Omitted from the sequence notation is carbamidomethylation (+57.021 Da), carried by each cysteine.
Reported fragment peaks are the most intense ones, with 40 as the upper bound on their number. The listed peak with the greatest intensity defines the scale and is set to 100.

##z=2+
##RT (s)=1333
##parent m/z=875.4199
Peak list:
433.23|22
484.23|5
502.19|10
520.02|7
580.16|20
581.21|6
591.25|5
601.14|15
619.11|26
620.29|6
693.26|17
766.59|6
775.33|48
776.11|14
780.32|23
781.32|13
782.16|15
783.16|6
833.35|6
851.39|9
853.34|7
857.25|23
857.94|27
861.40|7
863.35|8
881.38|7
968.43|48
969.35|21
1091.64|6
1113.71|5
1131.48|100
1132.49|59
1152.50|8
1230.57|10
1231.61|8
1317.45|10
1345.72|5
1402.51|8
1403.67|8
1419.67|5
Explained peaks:
y4: 433.23
y5 +F: 580.16
y6 +L: 693.26
y7 +S: 780.32
y8 +T: 881.38
y9 +S: 968.43
y10 +Y: 1131.48
y11 +V: 1230.57
y12 +D: 1345.72
y13 +G: 1402.51
y14²⁺ +F: 775.33
b5: 520.02
b6 +V: 619.11
b7 +Y: 782.16
b12: 1317.45
y8-H2O: 863.35
b5-H2O: 502.19
b6-H2O: 601.14
b11-H2O: 1152.50
a6: 591.25
y5 isotope: 581.21
b6 isotope: 620.29
y7 isotope: 781.32
b7 isotope: 783.16
y9 isotope: 969.35
y10 isotope: 1132.49
y11 isotope: 1231.61
y13 isotope: 1403.67
Putative peptide: AEFGDVYSTSLFTNAK, tentative, 50% or AEFGDVYSTSIFTNAK, tentative, 50%
Mass alone cannot separate the I and L versions.

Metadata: This one is from Vibrio cholerae. The study asks how the rhomboid-like protease rhombosortase (RssP) affects the release of GlyGly-CTERM proteins such as the serine protease VesB by Vibrio cholerae. Culture supernatants of wild type and an rssP::kan insertion mutant grown in LB were pooled from three experiments, separated by SDS-PAGE into ten gel segments and compared by spectral counting. Digestion of the proteins employed trypsin. Note that the instrument was LTQ Orbitrap Velos. Expect fragment mass errors of up to 0.5 m/z.